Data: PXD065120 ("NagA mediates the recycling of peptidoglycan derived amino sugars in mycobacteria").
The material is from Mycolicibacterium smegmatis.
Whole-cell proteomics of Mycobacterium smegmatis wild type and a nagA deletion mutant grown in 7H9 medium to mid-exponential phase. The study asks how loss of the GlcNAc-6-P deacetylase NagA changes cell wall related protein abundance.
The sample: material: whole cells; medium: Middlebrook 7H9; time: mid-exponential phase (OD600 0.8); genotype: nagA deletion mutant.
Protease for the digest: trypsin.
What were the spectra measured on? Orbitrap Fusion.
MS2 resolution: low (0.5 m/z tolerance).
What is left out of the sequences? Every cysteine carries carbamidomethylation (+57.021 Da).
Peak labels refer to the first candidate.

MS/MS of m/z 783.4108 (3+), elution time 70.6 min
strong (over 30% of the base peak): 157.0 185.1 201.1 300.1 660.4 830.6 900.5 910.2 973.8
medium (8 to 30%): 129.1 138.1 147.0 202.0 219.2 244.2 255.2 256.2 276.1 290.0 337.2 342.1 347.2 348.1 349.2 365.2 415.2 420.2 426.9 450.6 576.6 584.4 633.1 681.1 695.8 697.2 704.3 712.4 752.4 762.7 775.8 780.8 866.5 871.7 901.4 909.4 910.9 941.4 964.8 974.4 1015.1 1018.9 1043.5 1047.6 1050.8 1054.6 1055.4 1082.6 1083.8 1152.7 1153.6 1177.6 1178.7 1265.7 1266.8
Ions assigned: {"147.0": "y1", "348.1": "y4", "660.4": "y8", "1177.6": "y12", "695.8": "y14²⁺", "780.8": "y16²⁺", "830.6": "y17²⁺", "973.8": "y21²⁺", "1082.6": "y23²⁺", "185.1": "b2", "256.2": "b3", "129.1": "y1-H2O", "157.0": "a2", "909.4": "y19²⁺ or b19²⁺", "1178.7": "y12 13C"}
Best hit: ALAM[+15.9949]GASAVGIGRPYAWGAALGGSK [high]
Modified residues: oxidation on M4 | Formula: C104H166N30O30S | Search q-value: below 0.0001 | From protein: L-lactate 2-monooxygenase (MSMEI_3870, I7FNP4) | Protein positions: 333-357 | Taxon: Mycolicibacterium smegmatis | Residues the ladder does not order: A1-L2, G5-A8, G10-I11, G12-R13, P14-W17, G18-L21, G22-S24